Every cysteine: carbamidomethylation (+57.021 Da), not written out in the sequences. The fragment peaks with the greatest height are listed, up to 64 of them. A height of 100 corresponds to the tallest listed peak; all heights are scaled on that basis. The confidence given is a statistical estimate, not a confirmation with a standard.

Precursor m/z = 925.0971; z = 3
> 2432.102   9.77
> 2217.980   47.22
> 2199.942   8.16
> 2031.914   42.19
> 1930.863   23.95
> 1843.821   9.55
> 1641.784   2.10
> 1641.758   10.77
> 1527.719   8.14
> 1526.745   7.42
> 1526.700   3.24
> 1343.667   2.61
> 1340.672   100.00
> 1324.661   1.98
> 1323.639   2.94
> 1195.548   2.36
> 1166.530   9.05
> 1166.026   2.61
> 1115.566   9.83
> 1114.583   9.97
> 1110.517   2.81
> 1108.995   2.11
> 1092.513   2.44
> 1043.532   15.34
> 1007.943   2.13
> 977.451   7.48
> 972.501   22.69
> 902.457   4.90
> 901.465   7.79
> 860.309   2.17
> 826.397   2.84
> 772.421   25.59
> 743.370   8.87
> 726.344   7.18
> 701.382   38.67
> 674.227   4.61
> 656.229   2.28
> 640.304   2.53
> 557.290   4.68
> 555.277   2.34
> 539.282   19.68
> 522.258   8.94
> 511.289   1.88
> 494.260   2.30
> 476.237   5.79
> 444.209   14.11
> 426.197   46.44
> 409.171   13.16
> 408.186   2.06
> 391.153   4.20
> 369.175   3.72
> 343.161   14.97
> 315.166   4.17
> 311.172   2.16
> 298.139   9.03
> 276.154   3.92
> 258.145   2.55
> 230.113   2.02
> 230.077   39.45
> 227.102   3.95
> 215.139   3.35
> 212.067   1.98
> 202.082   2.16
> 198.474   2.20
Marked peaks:
276.154	y2 +EK
476.237	y4 +AE
701.382	y6 +PK
772.421	y7 +A
901.465	y8 +E
972.501	y9 +A
1043.532	y10 +A
1114.583	y11 +A
1340.672	y13 +PE
1526.745	y15 +GE
1108.995	y21++
230.077	b2 +DN
343.161	b3 +L
444.209	b4 +T
557.290	b5 +L
743.370	b6 +W
258.145	y2-H2O
1323.639	y13-NH3
2199.942	y21-NH3
212.067	b2-H2O
426.197	b4-H2O
539.282	b5-H2O
726.344	b6-NH3
826.397	b7-H2O
202.082	a2
315.166	a3
215.139	LT internal
227.102	EP internal
298.139	PEA internal
369.175	PEAA internal
555.277	PKAEE internal
Matches:
1. DNLTLWTSSDNGEPEAAAEAPKAEEK (confidence 99%)
Modifications: none | Formula: C117H181N31O47 | Monoisotopic mass: 2772.2726 Da | Mass error: -1.1 ppm | Explained intensity: 63% | Species: Sordaria macrospora | Precursor neutral mass: 2772.269 Da

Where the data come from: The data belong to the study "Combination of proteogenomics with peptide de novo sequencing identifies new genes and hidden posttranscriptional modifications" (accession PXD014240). Sample organism: Sordaria macrospora. Experimental condition: strain: R19027 (wild type); genotype: wild type; genome: PRJNA391581; material: mycelium; time: 7 days; medium: BMM liquid medium; method: trypsin digestion, pH 8. Enzymatic digestion was performed using trypsin.